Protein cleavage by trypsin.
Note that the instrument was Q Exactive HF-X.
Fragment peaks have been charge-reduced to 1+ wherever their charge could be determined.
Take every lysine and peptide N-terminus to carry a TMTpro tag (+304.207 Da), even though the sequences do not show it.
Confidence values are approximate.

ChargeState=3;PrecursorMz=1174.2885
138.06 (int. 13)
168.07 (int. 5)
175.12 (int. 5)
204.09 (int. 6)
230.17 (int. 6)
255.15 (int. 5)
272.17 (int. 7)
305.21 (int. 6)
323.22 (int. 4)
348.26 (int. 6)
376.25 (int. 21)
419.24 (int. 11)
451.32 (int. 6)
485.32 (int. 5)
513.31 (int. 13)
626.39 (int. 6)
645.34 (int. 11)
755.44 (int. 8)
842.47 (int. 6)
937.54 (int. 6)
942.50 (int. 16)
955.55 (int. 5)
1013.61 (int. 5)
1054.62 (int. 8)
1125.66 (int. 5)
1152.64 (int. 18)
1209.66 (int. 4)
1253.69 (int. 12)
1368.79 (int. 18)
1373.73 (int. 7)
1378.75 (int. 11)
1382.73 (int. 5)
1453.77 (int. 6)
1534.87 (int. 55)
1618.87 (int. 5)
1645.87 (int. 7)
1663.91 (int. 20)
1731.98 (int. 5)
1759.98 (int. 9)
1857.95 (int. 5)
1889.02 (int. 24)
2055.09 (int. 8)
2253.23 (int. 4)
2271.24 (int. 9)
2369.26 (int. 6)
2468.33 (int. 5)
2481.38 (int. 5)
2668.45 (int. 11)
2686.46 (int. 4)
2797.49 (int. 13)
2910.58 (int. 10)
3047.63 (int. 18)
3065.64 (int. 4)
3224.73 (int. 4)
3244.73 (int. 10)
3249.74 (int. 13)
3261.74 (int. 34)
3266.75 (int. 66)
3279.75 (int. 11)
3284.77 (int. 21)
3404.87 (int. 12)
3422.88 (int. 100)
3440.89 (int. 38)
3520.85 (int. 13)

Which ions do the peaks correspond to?
y1 = 175.12; y2 = 272.17; y3 = 419.24; y5 = 645.34; y8 = 942.50; y10 = 1152.64; y11 = 1253.69; y12 = 1382.73; y13 = 1453.77; y15 = 1663.91; y17 = 1889.02; b1 = 376.25; b2 = 513.31; b3 = 626.39; b4 = 755.44; b5 = 842.47; b6 = 955.55; b7 = 1054.62; b8 = 1125.66; b10 = 1368.79; b14 = 1857.95; y2-NH3 = 255.15; y19-H3PO4 = 2055.09; y23-H3PO4 = 2468.33; y25-H3PO4 = 2668.45; y26-H3PO4 = 2797.49; y27-H3PO4 = 2910.58; y28-H3PO4 = 3047.63; b6-H2O = 937.54; b12-H3PO4 = 1534.87; b14-H3PO4 = 1759.98; b19-H3PO4 = 2271.24; b21-H3PO4 = 2481.38; a1 = 348.26; a2 = 485.32; parent = 3520.85; whole tag = 305.21

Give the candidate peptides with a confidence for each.
AHLESLVASRPS[+79.9663]PQPLAETPIPSLPEFPR, 0.99

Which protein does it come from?
Tensin-1 (TNS1, Q9HBL0), residues 795 to 823.

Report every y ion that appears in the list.
y1, y2, y3, y5, y8, y10, y11, y12, y13, y15 and y17.

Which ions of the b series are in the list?
b1, b2, b3, b4, b5, b6, b7, b8, b10 and b14.